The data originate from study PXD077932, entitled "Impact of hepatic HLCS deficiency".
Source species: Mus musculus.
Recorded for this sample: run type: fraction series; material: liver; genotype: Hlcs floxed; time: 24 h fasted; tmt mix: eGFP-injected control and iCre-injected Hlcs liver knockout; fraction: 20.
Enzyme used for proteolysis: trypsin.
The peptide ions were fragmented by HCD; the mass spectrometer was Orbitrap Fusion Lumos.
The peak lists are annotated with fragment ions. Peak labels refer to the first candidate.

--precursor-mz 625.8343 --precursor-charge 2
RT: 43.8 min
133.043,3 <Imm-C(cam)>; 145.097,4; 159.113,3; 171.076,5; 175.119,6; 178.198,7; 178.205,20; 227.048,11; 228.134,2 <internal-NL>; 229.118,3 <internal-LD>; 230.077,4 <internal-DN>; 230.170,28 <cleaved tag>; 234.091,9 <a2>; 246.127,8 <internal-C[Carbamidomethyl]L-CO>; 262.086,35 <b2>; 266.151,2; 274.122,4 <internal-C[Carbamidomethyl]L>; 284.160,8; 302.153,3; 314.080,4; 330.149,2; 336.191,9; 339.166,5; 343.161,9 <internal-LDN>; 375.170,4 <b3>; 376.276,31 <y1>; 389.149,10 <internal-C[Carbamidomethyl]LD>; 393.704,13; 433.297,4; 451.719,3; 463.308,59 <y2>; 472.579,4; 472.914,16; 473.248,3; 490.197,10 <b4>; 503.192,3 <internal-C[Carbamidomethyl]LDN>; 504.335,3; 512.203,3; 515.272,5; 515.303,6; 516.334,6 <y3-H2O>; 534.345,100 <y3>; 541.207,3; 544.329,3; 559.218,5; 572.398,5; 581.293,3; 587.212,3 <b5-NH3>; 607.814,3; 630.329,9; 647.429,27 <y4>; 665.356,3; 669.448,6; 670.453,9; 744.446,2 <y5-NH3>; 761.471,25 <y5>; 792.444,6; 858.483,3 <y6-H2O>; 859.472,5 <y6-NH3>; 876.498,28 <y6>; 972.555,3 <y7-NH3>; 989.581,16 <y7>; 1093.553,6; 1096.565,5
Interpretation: TC[Carbamidomethyl]LDNLASK[TMT6plex] - 0.99
Mods: carbamidomethylation on C2 and a TMT 6/10/11-plex tag on K9
Theoretical neutral mass: 1249.6539 Da
Error: +0.1 ppm
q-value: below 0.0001
Source protein: Ras GTPase-activating-like protein IQGAP1 (Iqgap1, Q9JKF1)
Residues: 1533-1541
Neutral mass: 1249.654 Da